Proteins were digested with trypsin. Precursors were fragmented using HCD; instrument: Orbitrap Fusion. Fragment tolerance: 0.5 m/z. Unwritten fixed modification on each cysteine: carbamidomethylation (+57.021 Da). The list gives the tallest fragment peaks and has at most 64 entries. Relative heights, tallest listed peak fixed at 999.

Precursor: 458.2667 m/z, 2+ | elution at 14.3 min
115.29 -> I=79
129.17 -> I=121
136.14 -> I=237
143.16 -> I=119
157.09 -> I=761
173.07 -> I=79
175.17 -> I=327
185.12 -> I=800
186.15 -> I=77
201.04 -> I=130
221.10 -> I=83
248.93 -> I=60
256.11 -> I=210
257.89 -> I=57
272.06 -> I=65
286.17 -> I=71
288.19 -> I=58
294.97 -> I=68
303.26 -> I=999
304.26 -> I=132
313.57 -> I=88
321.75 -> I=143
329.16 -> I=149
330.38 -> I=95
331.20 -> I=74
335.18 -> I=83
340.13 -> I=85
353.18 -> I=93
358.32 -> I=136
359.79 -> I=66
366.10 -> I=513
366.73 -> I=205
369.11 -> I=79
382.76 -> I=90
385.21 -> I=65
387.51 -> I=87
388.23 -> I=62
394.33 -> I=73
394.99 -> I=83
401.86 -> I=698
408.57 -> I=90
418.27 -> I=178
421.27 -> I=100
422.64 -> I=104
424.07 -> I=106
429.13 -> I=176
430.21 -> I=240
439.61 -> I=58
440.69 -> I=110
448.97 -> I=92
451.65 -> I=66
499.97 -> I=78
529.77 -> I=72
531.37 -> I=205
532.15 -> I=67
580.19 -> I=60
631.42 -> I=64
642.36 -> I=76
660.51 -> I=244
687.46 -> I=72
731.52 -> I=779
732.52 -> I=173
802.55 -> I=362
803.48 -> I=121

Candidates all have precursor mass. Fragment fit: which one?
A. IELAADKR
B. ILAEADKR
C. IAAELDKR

C
How many b and y ions match? 5 for A, 5 for B and 13 for C.

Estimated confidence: 99%
Assigned peaks: 157.09 a2 | 175.17 y1 | 185.12 b2 | 256.11 b3 | 286.17 y2-NH3 | 303.26 y2 | 366.10 y6(2+) | 385.21 b4 | 401.86 y7(2+) | 418.27 y3 | 531.37 y4 | 642.36 y5-H2O | 660.51 y5 | 731.52 y6 | 732.52 y6 M+1 | 802.55 y7 | 803.48 y7 M+1